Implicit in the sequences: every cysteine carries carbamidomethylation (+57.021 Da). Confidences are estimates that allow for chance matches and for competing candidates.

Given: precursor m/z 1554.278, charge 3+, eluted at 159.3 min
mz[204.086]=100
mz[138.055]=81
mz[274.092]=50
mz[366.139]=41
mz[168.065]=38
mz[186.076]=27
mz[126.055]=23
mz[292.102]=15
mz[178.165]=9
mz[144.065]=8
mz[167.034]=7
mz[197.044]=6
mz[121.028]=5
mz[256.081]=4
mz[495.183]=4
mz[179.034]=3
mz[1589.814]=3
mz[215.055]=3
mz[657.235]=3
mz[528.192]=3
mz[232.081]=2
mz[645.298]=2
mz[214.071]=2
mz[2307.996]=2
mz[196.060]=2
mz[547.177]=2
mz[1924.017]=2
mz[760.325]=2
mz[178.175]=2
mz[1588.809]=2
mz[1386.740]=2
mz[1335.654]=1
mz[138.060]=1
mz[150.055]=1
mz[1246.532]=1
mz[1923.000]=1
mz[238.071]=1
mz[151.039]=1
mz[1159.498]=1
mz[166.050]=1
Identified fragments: -
ID: none found

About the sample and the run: Recorded for this sample: organism: Mus musculus; material: brain; treatment: untreated; extract: C18 desalting, MAX then HILIC glycopeptide enrichment. Protein digestion was performed with trypsin. Instrument and fragmentation method: Orbitrap Fusion Lumos, HCD.